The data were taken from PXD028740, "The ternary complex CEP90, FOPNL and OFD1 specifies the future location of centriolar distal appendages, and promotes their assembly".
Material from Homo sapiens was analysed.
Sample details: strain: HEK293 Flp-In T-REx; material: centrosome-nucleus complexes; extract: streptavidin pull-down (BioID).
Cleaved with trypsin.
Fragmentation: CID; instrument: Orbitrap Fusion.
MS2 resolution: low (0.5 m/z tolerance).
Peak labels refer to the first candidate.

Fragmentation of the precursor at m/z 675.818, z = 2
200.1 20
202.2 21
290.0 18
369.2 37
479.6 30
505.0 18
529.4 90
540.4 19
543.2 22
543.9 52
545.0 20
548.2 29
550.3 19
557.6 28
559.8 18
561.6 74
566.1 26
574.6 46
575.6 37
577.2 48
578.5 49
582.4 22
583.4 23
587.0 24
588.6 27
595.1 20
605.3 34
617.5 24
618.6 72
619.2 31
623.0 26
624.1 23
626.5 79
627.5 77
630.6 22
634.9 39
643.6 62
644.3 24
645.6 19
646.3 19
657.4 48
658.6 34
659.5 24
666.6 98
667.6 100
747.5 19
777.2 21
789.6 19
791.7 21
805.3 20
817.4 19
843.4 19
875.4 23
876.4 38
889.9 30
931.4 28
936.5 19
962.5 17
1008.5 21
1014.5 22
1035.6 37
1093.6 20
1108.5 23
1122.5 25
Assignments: y6 = 578.5; y9 +EAP = 875.4; y10 +S = 962.5; b6 = 605.3; precursor-18^2 = 666.6
Likeliest peptide: FAGLSEAPDGGSSR (confidence 0.50) / other (confidence 0.50)
Precursor neutral mass: 1349.621 Da